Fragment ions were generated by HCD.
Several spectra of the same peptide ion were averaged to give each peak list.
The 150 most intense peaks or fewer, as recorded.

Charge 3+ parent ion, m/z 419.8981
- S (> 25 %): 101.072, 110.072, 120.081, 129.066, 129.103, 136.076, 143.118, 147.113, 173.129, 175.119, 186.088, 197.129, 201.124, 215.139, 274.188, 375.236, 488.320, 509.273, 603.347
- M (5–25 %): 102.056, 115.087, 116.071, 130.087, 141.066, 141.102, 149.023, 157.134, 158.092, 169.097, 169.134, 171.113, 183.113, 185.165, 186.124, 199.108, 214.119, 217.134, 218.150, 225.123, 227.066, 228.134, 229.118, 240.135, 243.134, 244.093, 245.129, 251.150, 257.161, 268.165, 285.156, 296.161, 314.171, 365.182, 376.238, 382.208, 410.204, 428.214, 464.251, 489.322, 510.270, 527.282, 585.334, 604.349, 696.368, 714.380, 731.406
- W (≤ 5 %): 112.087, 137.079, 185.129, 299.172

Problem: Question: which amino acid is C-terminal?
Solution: Arginine (R)

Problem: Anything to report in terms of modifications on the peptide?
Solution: None.

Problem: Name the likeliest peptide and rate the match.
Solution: ELANVQDLTVR, near certain, 99%

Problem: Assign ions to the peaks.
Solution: 101.07 Imm-Q, 102.06 a1+, 112.09 Imm-R-NH3, 157.13 int LA-CO, 158.09 y1-NH3+, 173.13 int TV-CO, 175.12 y1+, 183.11 int TV-H2O, 185.13 int LA, 186.09 int AN, 186.12 int NV-CO, 201.12 int TV, 214.12 int NV, 215.14 a2+, 225.12 b2-H2O+, 228.13 int VQ, 229.12 int DL, 243.13 b2+, 244.09 int QD, 257.16 y2-NH3+, 274.19 y2+, 285.16 int ANV, 296.16 b3-H2O+, 299.17 int LAN, 314.17 b3+, 375.24 y3+, 376.24 y3+ isotope, 410.20 b4-H2O+, 428.21 b4+, 464.25 y8-NH3++, 488.32 y4+, 489.32 y4+ isotope, 509.27 b5-H2O+, 510.27 b5-H2O+ isotope, 527.28 b5+, 585.33 y5-H2O+, 603.35 y5+, 604.35 y5+ isotope, 714.38 y6-NH3+, 731.41 y6+

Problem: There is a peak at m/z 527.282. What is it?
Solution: Peak m/z 527.282 -> b5+: the first 5 residues (ELANV), charge 1+.

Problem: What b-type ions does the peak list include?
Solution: b2, b3, b4 and b5.